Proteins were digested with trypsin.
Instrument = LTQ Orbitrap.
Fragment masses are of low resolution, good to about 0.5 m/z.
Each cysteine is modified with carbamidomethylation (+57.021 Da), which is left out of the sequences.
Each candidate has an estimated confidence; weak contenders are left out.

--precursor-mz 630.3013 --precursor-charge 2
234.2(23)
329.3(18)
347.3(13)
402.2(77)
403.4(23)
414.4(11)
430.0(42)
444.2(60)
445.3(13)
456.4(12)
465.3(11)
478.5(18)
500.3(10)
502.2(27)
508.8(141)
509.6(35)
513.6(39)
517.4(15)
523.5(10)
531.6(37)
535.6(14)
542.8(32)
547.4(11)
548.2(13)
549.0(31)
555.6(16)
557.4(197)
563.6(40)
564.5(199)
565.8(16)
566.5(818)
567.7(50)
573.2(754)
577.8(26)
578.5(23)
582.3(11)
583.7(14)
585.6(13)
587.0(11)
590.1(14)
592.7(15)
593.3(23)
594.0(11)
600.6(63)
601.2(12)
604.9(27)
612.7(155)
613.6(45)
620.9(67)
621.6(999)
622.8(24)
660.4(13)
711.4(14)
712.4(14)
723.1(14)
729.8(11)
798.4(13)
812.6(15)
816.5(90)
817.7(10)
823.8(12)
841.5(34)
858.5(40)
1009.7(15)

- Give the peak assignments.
  y2 at 234.2, y4 at 402.2, y7 at 816.5, y10^2 at 573.2, b4 at 444.2, b7 at 858.5, b10^2 at 557.4, b7-NH3 at 841.5, precursor-H2O^2 at 621.6, y4+i at 403.4, b4+i at 445.3

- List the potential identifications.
  DGRDREEPASK [99%]

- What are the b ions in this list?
  b4, b7 and b10.